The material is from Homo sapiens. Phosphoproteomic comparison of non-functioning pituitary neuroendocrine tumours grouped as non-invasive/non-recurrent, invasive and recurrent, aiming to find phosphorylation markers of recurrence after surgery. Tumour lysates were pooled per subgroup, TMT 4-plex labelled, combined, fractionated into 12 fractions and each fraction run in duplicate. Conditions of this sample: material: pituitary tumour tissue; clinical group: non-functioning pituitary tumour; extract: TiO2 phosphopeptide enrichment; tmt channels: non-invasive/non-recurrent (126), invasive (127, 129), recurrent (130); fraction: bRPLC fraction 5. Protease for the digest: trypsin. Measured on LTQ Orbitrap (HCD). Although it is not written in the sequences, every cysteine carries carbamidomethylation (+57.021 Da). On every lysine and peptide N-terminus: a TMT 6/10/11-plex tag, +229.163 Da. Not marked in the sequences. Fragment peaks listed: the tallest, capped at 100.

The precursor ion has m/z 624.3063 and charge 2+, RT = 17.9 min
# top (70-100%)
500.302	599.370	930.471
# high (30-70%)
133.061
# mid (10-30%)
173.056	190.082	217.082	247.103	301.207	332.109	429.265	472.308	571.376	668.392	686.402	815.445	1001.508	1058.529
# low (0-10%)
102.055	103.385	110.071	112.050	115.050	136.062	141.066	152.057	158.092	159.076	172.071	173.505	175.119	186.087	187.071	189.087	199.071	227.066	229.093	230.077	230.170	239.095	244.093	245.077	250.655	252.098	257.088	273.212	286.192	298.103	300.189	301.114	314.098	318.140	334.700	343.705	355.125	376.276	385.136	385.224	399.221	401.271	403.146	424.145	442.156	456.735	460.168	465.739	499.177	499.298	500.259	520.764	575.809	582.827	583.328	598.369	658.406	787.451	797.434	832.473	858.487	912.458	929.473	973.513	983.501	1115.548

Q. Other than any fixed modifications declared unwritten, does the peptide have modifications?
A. Negative.

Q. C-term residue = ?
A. Asparagine, written N.

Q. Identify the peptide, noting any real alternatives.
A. AQAVSEDAGGN
Probability correct: 99%

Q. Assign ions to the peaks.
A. 102.055: E immonium, 115.050: y1-H2O, 133.061: y1, 159.076: DA-CO internal, 172.071: y2-H2O, 173.056: y2-NH3, 186.087: AGG internal, 187.071: DA internal, 189.087: SE-CO internal, 190.082: y2, 199.071: SE-H2O internal, 217.082: SE internal, 227.066: ED-H2O internal, 229.093: y3-H2O, 230.077: y3-NH3, 230.170: tag ion, 244.093: DAG internal, 245.077: ED internal, 247.103: y3, 273.212: a1, 301.114: y4-NH3, 301.207: b1, 314.098: SED-H2O internal, 318.140: y4, 332.109: SED internal, 401.271: a2, 403.146: SEDA internal, 429.265: b2, 472.308: a3, 500.302: b3, 571.376: a4, 599.370: b4, 658.406: a5, 668.392: b5-H2O, 686.402: b5, 787.451: a6, 797.434: b6-H2O, 815.445: b6, 912.458: b7-H2O, 930.471: b7, 973.513: a8, 983.501: b8-H2O, 1001.508: b8, 1058.529: b9, 1115.548: b10